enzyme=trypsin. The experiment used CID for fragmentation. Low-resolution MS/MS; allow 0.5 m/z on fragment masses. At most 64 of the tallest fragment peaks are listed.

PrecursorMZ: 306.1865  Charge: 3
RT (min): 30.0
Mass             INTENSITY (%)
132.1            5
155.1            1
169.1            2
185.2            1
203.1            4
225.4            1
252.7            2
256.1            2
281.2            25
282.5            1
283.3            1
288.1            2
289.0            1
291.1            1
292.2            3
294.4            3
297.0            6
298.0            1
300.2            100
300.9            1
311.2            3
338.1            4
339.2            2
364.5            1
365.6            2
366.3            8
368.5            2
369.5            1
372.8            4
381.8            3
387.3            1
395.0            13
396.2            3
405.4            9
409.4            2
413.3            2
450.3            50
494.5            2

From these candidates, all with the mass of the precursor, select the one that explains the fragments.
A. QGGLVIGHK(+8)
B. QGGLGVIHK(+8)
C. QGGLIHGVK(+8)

B, that is, QGGLGVIHK(+8). Matching the b and y ions to the spectrum gives 7 for A, 11 for B and 7 for C.

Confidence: very strong
Ion assignments: 300.2 (p-H2O+++); 281.2 (y5++); 395.0 (y8++); 405.4 (y3); 366.3 (y7++); 381.8 (b8++); 292.2 (y2); 413.3 (b5); 252.7 (y4++)